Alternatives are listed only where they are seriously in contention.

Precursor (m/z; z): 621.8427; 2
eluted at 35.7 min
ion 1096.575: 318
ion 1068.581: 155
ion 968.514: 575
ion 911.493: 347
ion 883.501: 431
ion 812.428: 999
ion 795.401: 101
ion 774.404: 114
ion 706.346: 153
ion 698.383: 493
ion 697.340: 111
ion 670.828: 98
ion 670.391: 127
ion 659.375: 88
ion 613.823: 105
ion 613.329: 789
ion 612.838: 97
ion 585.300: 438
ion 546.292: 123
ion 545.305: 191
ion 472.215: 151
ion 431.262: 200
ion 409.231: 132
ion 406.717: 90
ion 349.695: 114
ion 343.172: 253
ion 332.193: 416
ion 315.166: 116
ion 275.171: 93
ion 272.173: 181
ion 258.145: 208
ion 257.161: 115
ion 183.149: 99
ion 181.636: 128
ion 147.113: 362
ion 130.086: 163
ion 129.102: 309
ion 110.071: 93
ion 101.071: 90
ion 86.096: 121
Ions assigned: y_1 147.113, y_2 275.171, y_3 332.193, y_4 431.262, y_5 545.305, b_3 343.172, b_4 472.215, b_5 585.300, b_6 698.383, b_6++ 349.695, b_7 812.428, b_7++ 406.717, b_8 911.493, b_9 968.514, b_10 1096.575, y_1-H2O 129.102, y_1-NH3 130.086, y_2-H2O 257.161, y_2-NH3 258.145, y_3-NH3 315.166, b_7-NH3 795.401, a_6 670.391, a_8 883.501, a_10 1068.581, precursor-H2O++ 612.838, precursor-NH3++ 613.329, L/I immonium 86.096, Q immonium 101.071
Call: RADELINVGQK, 99%
PTMs: none | Elemental formula: C52H91N17O18 | Monoisotopic mass: 1241.6728 Da | Precursor mass error: -1.6 ppm | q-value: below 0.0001 | Stretches of unproven order: R1-D3

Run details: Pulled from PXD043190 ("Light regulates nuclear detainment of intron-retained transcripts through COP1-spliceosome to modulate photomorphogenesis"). Sample source (organism): Arabidopsis thaliana. Experimental condition: genotype: DCS1 overexpression (YFP tag); treatment: immunoprecipitation bait DCS1 (YFP tag). Proteins were cut into peptides with trypsin. The instrument in this experiment was Orbitrap Fusion; ions were fragmented by HCD.